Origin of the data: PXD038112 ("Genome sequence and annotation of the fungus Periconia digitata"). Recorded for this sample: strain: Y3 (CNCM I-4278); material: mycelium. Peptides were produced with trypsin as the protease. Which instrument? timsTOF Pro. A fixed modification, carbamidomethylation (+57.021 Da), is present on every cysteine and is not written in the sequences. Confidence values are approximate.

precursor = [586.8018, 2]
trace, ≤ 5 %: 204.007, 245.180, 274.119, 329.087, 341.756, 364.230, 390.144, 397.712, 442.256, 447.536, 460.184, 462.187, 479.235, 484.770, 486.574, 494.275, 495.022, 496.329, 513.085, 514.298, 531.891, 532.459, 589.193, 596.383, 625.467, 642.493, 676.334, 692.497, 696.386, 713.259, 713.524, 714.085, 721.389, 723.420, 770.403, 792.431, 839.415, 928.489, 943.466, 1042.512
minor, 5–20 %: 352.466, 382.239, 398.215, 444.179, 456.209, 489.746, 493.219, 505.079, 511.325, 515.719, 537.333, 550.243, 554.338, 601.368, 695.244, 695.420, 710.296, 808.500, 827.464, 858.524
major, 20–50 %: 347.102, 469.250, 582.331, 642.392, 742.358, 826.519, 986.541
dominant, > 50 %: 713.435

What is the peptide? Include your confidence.
  DACLAFLHIL | 99%

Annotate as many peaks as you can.
274.119 [internal CL] | 329.087 [b3-H2O] | 347.102 [b3] | 364.230 [y3-H2O] | 382.239 [y3] | 398.215 [internal FLH] | 460.184 [b4] | 469.250 [internal AFLH] | 642.392 [y5] | 713.435 [y6] | 826.519 [y7] | 986.541 [y8]

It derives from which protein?
Endocytosis protein 3 (PDIGIT_LOCUS7117, A0A9W4UGW1), residues 195 to 204.

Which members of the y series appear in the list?
y3, y5, y6, y7 and y8.

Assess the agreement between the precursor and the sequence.
Calculated m/z 586.8103 implies an error of -14.4 ppm.

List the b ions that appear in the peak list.
b3 and b4.